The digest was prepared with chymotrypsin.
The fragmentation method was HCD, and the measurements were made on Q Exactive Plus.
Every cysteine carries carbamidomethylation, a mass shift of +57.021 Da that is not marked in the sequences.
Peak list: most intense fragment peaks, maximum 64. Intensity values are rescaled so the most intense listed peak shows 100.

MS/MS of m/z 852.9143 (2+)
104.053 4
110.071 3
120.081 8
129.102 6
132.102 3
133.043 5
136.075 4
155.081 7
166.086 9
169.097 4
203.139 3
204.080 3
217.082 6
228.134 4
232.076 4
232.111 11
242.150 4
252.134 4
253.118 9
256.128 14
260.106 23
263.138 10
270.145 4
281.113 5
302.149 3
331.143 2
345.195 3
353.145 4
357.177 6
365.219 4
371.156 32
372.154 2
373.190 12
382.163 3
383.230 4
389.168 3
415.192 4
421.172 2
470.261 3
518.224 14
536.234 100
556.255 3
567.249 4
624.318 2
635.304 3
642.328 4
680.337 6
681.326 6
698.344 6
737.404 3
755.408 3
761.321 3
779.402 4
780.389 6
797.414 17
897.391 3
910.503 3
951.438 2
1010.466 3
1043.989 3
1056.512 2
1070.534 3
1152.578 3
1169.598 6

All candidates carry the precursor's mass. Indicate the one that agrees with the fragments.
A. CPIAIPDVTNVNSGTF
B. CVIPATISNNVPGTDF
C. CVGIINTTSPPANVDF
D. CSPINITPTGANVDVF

Pick B, CVIPATISNNVPGTDF. Tally of matched b and y ions: 1 for A, 11 for B, 3 for C and 1 for D.

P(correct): 99%
Peak annotations: imm. F = 120.08, a(1) = 133.04, internal PG = 155.08, y(1) = 166.09, internal PA = 169.10, internal TD = 217.08, a(2) = 232.11, internal PAT-H2O = 252.13, internal PGT = 256.13, b(2) = 260.11, internal PAT = 270.15, y(2) = 281.11, a(3) = 345.20, internal PGTD = 371.16, b(3) = 373.19, y(3) = 382.16, internal IPAT = 383.23, internal SNNV = 415.19, y(4)-H2O = 421.17, internal PATIS = 470.26, y(5)-H2O = 518.22, y(5) = 536.23, b(6)-H2O = 624.32, y(6) = 635.30, b(6) = 642.33, b(7)-H2O = 737.40, b(7) = 755.41, b(10) = 1070.53, b(11)-NH3 = 1152.58, b(11) = 1169.60